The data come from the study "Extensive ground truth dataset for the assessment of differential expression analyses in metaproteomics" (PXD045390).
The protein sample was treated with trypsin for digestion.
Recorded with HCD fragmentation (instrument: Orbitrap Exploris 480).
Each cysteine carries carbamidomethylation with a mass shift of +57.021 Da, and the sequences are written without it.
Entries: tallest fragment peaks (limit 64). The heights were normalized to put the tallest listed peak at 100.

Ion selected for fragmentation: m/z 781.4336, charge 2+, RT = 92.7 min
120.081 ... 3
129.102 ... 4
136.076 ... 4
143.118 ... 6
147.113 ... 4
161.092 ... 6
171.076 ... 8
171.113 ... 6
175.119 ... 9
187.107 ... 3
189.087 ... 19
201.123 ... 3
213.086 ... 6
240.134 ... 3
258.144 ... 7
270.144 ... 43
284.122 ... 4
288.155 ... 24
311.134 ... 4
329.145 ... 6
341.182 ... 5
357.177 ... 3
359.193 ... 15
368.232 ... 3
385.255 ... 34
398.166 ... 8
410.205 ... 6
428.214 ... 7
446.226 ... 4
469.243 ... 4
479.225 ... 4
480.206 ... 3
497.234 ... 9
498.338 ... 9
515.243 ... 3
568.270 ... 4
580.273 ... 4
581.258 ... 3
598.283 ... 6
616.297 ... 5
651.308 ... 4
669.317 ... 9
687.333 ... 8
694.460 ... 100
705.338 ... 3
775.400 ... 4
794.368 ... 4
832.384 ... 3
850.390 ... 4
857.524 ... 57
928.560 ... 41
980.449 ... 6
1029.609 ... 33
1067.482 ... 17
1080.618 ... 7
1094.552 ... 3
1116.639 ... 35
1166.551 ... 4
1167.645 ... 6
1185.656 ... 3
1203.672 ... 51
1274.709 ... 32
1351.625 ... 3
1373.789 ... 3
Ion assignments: 175.12: y1 +R, 385.26: y3 +PL, 498.34: y4 +L, 694.46: y6 +PV, 857.52: y7 +Y, 928.56: y8 +A, 1029.61: y9 +T, 1116.64: y10 +S, 1203.67: y11 +S, 1274.71: y12 +A, 1373.79: y13 +V, 189.09: b2 +TS, 288.16: b3 +V, 359.19: b4 +A, 446.23: b5 +S, 705.34: b8 +STA, 368.23: y3-NH3, 1185.66: y11-H2O, 171.08: b2-H2O, 270.14: b3-H2O, 341.18: b4-H2O, 428.21: b5-H2O, 515.24: b6-H2O, 616.30: b7-H2O, 687.33: b8-H2O, 850.39: b9-H2O, 161.09: a2, 143.12: VA-CO internal, 171.11: VA internal, 187.11: SV internal, 240.13: SVA-H2O internal, 258.14: SVA internal, 136.08: imm Y
Peptide candidates:
#1 TSVASSTAYPVLPLR - confident, 99%
Modifications: none
Error: +1.0 ppm
Matched intensity: 79%
Measured neutral mass: 1560.853 Da